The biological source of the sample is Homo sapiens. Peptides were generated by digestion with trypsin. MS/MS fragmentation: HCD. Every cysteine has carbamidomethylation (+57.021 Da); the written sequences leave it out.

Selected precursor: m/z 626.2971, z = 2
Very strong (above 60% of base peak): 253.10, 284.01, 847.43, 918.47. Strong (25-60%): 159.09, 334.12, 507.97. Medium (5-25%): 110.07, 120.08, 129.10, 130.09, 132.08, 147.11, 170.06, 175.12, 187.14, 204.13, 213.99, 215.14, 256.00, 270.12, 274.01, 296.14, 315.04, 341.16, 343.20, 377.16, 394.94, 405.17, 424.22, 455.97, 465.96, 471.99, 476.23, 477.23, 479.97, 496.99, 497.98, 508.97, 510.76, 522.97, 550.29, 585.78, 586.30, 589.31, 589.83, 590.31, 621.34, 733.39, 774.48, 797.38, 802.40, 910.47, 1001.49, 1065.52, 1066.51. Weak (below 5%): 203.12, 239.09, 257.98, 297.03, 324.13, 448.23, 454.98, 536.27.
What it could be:
1) WM(+15.99)APEALFDR: 0.99
Monoisotopic mass: 1250.5754 Da; Mass error: +3.4 ppm; Observed mass: 1250.580 Da
Assignments:
847.43,y7
918.47,y8
159.09,imm. W
334.12,b2
175.12,y1
621.34,y5
377.16,a3
120.08,imm. F
1065.52,y9
270.12,b2-CH4SO
341.16,b3-CH4SO
550.29,y4
424.22,y7²⁺
405.17,b3